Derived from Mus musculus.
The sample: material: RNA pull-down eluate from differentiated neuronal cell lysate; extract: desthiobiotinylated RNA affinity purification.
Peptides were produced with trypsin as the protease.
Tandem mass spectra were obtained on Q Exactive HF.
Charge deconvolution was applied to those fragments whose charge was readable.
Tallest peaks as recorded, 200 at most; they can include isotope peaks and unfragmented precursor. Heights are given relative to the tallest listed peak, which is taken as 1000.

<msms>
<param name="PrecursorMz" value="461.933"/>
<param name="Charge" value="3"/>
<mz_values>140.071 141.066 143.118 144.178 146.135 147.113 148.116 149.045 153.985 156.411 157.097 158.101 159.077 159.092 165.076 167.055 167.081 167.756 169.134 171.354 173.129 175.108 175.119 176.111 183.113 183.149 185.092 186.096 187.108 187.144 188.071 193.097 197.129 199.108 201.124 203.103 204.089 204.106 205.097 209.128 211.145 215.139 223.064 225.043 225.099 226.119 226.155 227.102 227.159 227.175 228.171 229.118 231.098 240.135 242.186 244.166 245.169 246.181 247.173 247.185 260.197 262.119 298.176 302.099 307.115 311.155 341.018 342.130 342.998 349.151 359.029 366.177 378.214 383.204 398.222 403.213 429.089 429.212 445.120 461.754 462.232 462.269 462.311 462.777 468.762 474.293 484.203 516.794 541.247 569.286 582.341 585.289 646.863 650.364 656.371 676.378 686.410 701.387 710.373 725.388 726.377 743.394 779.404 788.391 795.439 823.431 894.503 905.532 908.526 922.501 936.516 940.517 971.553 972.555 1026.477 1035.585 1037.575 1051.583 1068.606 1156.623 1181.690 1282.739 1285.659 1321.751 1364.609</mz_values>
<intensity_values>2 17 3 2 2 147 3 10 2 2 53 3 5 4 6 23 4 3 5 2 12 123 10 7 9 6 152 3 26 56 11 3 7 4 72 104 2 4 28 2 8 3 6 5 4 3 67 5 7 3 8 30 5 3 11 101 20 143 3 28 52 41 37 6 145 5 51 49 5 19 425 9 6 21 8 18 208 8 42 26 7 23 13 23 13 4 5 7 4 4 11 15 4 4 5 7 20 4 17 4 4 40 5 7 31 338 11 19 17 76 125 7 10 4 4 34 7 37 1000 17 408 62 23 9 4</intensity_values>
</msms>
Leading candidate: TTLPERPLTEVK (0.99)
PTMs: none; Molecular formula: C61H106N16O20; Precursor neutral mass: 1382.777 Da
Ion assignments: y1 at 147.11; y2 at 246.18; y6 at 686.41; y8 at 971.55; y9 at 1068.61; y10 at 1181.69; y11 at 1282.74; b2 at 203.10; b7 at 795.44; b7 2+ at 398.22; b8 at 908.53; y2-H2O at 228.17; y9-NH3 at 1051.58; y10-H2O 2+ at 582.34; b2-H2O at 185.09; b3-H2O at 298.18; a2 at 175.11; internal LP-CO at 183.15; internal TL-CO at 187.14; internal TL-H2O at 197.13; internal PE-CO at 199.11; internal EV-CO at 201.12; internal LP at 211.15; internal TL at 215.14; internal PE at 227.10; internal EV at 229.12; internal TE at 231.10; internal PER at 383.20; y1 13C at 148.12; a2 13C at 176.11; b2-H2O 13C at 186.10; b2 13C at 204.11; y2 13C at 247.19; y8 13C at 972.56